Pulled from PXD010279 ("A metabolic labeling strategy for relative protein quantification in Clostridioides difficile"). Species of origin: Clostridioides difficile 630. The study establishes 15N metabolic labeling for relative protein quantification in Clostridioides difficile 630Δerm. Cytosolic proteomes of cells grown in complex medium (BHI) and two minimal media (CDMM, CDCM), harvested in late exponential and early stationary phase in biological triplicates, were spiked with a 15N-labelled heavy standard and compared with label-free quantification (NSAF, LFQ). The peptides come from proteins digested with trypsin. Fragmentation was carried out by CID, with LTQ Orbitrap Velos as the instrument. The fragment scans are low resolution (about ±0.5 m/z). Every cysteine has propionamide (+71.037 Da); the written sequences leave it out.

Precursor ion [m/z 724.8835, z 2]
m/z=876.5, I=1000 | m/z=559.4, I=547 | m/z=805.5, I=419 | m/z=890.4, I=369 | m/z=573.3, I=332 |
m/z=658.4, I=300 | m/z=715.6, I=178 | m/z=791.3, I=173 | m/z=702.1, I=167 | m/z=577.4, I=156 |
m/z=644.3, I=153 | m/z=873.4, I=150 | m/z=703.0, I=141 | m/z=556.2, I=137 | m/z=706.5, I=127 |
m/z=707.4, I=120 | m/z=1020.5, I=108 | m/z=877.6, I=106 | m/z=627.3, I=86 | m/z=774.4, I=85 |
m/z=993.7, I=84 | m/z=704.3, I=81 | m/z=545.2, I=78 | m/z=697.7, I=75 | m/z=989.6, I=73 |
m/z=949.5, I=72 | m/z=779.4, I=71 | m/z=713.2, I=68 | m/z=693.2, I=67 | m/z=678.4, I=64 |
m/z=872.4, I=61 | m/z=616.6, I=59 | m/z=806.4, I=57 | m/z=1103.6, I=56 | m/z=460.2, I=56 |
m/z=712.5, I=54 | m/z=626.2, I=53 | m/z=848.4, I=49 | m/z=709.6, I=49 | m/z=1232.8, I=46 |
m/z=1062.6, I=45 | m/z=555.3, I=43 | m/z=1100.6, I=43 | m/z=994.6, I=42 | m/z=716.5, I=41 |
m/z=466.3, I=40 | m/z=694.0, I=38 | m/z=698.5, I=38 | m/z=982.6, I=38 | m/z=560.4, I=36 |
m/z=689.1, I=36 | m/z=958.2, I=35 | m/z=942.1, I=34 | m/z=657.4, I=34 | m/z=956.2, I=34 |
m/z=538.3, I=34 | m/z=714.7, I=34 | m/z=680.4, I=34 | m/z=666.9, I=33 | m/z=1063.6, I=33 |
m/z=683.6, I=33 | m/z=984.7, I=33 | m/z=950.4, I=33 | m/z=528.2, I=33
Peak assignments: {"b4": 460.2, "a5": 545.2, "b5-H2O": 555.3, "b5-NH3": 556.2, "y5": 559.4, "y5 iso1": 560.4, "b5": 573.3, "b6-H2O": 626.2, "b6-NH3": 627.3, "b6": 644.3, "y6": 658.4, "b7-NH3": 774.4, "b7": 791.3, "y7": 805.5, "y7 iso1": 806.4, "b8-H2O": 872.4, "b8-NH3": 873.4, "y8": 876.5, "y8 iso1": 877.6, "b8": 890.4, "y9": 989.6, "b10": 1100.6, "y10": 1103.6, "y11": 1232.8}
Sequence: SEENIAFVPLTTK
ID confidence: 99%
Mods: none; Calculated mass: 1447.7559 Da; Mass error: -2.4 ppm; Explained intensity: 64%; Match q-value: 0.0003; From protein: Cell wall binding protein cwp12 (cwp12, Q183N1); Taxon: Clostridioides difficile; Neutral mass: 1447.752 Da